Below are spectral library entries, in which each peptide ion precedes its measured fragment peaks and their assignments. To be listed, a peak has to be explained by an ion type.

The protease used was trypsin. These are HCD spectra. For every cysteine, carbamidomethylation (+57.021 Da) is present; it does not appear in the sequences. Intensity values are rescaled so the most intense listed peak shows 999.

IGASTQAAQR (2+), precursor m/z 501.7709
74.060 ... 92 imm. T
84.044 ... 176 imm. Q-NH3
86.096 ... 999 imm. L/I
101.071 ... 220 imm. Q
112.087 ... 58 imm. R-NH3
143.118 ... 311 a2
157.108 ... 33 y1-H2O
158.092 ... 266 y1-NH3
171.112 ... 341 b2
175.119 ... 324 y1
198.087 ... 35 internal GAS-H2O
214.154 ... 124 a3
216.097 ... 46 internal GAS
242.149 ... 131 b3
374.212 ... 58 y3
445.250 ... 96 y4
573.310 ... 45 y5
674.354 ... 40 y6
761.381 ... 41 y7
Conf.: 0.99

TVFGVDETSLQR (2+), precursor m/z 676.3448
101.071 ... 155 imm. Q
102.055 ... 20 imm. E
120.080 ... 667 imm. F
129.102 ... 251 internal GV-CO
157.097 ... 24 internal GV
158.092 ... 29 y1-NH3
173.128 ... 999 a2
175.119 ... 141 y1
177.102 ... 57 internal FG-CO
183.112 ... 27 b2-H2O
187.107 ... 16 internal VD-CO
201.123 ... 334 b2
205.096 ... 173 internal FG
214.154 ... 19 internal LQ-CO
215.102 ... 21 internal VD
242.149 ... 22 internal LQ
245.076 ... 24 internal DE
286.151 ... 33 y2-NH3
303.175 ... 53 y2
304.164 ... 33 internal VFG
330.179 ... 18 b3-H2O
387.200 ... 45 b4-H2O
405.213 ... 24 b4
416.261 ... 32 y3
419.190 ... 28 internal FGVD
503.292 ... 86 y4
604.339 ... 162 y5
715.372 ... 42 y6-H2O
733.381 ... 159 y6
830.392 ... 21 y7-H2O
831.390 ... 22 b8-H2O
848.407 ... 288 y7
947.474 ... 48 y8
1004.498 ... 135 y9
1151.566 ... 81 y10
Conf.: 0.99

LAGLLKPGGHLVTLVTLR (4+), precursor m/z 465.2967
143.117 ... 304 internal GL-CO
157.133 ... 560 a2
158.092 ... 87 y1-NH3
167.092 ... 39 internal GH-CO
171.112 ... 104 internal GL
173.128 ... 71 internal VT-CO
175.118 ... 496 y1
183.112 ... 44 internal VT-H2O
185.128 ... 326 b2
185.164 ... 97 internal LV-CO
187.143 ... 266 internal TL-CO
195.087 ... 45 internal GH
197.127 ... 99 internal TL-H2O
201.123 ... 163 internal VT
213.159 ... 53 internal LV
215.138 ... 167 internal TL
242.149 ... 444 b3
242.185 ... 136 internal LK
251.149 ... 57 internal HL
252.108 ... 51 internal GGH
271.175 ... 95 y2-NH3
284.196 ... 70 internal GLL
288.202 ... 130 y2
296.196 ... 119 internal LVT-H2O
314.206 ... 83 internal LVT
327.237 ... 239 a4
340.197 ... 79 internal KPGG
349.160 ... 266 internal PGGH
355.232 ... 147 b4
372.223 ... 113 y3-NH3
389.249 ... 544 y3
462.243 ... 281 internal PGGHL
470.306 ... 45 y4-H2O
471.292 ... 49 y4-NH3
472.786 ... 227 b10 2+
488.317 ... 567 y4
526.331 ... 38 y9 2+
561.311 ... 133 internal PGGHLV
601.401 ... 329 y5
620.380 ... 100 b13-H2O 2+
622.875 ... 76 y12-H2O 2+
631.880 ... 230 y12 2+
684.437 ... 55 y6-H2O
695.928 ... 62 y13 2+
702.447 ... 999 y6
783.506 ... 58 y7-H2O
801.515 ... 639 y7
914.599 ... 270 y8
944.564 ... 63 b10
1262.753 ... 42 y12
Conf.: 0.99